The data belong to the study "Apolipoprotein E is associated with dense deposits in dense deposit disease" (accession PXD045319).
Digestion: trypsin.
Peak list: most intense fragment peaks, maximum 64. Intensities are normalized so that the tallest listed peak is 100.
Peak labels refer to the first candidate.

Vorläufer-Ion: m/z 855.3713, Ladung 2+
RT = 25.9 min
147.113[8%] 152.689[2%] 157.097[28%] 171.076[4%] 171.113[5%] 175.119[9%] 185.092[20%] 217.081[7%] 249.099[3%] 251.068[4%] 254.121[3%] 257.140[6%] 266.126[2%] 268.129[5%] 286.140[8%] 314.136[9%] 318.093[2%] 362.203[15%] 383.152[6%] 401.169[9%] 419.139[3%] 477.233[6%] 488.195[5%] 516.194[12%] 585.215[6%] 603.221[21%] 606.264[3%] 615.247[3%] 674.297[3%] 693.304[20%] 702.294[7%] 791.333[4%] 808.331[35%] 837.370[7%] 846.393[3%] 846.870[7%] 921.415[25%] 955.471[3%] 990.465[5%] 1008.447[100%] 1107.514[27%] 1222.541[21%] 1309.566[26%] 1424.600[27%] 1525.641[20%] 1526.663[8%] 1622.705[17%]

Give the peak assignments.
- 147.11: y1 +K
- 362.20: y4 +SGA
- 477.23: y5 +D
- 693.30: y7 +SE
- 808.33: y8 +D
- 921.42: y9 +L
- 1008.45: y10 +S
- 1107.51: y11 +V
- 1222.54: y12 +D
- 1309.57: y13 +S
- 1424.60: y14 +D
- 1525.64: y15 +T
- 1622.71: y16 +P
- 185.09: b2 +SP
- 286.14: b3 +T
- 401.17: b4 +D
- 488.20: b5 +S
- 603.22: b6 +D
- 702.29: b7 +V
- 268.13: b3-H2O
- 383.15: b4-H2O
- 585.22: b6-H2O
- 157.10: a2
- 674.30: a7
- 217.08: internal-TD
- 314.14: internal-PTD
- 318.09: internal-DSD
- 419.14: internal-TDSD
- 516.19: internal-PTDSD

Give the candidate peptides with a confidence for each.
SPTDSDVSLDSEDSGAK (near certain, 99%)